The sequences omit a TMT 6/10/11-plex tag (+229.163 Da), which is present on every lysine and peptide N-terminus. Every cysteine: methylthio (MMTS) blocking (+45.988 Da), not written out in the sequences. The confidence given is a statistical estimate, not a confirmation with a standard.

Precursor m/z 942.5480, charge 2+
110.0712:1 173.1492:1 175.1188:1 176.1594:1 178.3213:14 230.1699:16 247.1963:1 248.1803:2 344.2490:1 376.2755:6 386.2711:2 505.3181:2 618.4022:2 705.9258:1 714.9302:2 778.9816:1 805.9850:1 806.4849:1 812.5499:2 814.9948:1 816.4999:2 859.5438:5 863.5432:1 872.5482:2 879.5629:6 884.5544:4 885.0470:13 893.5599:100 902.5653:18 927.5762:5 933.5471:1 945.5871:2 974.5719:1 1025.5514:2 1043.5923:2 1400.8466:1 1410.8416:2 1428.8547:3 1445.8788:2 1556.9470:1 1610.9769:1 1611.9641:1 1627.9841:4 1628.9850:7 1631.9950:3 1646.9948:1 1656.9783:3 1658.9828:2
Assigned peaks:
y1: 376.2755
y2: 505.3181
y3: 618.4022
y5: 859.5438
y6: 974.5719
b1: 386.2711
b4: 1025.5514
y7-H3PO4: 1043.5923
y8-H3PO4: 1400.8466
b3-H3PO4: 812.5499
b4-H3PO4: 927.5762
b8-H3PO4: 1410.8416
b8-H3PO4++: 705.9258
precursor-H3PO4++: 893.5599
precursor-H2O++: 933.5471
tag ion: 230.1699
Peptide candidates:
* RKS(ph)DQLLEK [99%]
Molecular formula: C71[13C]12H146N18[15N]3O25P | Monoisotopic mass: 1883.0850 Da | Precursor mass error: -1.9 ppm | Bond coverage: 6 of 8 | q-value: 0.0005 | Source protein: Cardiac-enriched FHL2-interacting protein (CEFIP, D3Z1D3) | Protein's organism: Mus musculus | Precursor neutral mass: 1883.081 Da

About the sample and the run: Material from Mus musculus was analysed. Sample details: strain: C57BL/6J; material: quadriceps muscle; extract: TiO2 phosphopeptide enrichment (acetyl-lysine flow-through); sex: female; mixed groups: young, aged, aged + Corylin, pooled reference. The digesting enzyme was trypsin. Instrument for these spectra: Orbitrap Fusion Lumos.